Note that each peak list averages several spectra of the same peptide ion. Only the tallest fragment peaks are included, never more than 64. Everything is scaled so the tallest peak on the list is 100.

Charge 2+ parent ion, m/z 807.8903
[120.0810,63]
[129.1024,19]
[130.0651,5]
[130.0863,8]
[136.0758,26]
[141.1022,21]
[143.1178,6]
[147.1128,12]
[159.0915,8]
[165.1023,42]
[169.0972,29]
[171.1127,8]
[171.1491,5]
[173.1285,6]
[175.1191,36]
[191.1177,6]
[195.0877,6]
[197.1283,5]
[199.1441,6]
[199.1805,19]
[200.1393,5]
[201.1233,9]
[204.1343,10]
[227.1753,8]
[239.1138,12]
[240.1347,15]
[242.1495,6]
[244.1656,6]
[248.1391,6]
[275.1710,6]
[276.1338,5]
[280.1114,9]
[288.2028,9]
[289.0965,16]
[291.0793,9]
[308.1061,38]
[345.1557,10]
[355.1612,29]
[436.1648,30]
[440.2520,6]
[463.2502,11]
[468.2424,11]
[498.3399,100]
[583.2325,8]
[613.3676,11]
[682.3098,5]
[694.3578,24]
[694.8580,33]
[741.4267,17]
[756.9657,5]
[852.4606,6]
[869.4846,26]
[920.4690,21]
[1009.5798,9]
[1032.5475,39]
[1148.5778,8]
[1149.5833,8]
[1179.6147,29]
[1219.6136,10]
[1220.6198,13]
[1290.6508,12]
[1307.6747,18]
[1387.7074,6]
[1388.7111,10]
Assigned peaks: y1 +R 175.1191; y2 +L 288.2028; y4 +PL 498.3399; y5 +D 613.3676; y6 +Q 741.4267; y7 +Q 869.4846; y8 +Y 1032.5475; y9 +F 1179.6147; y10 +Q 1307.6747; b2 +FC[Carbamidomethyl] 308.1061; b3 +Q 436.1648; b4 +F 583.2325; y7-NH3 852.4606; y10-NH3 1290.6508; a2 280.1114; int. LL-CO 199.1805; int. LL 227.1753; int. QF-CO 248.1391; int. QF 276.1338; int. C[Carbamidomethyl]Q 289.0965; imm. F 120.0810; imm. Y 136.0758
Likeliest peptide: FC[Carbamidomethyl]QFYQQDPLLR
Est. probability: 99%
Residues whose order the peaks leave open: F1-C2, P9-L10

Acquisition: The sample was taken from Escherichia coli. Note that fragmentation was by HCD.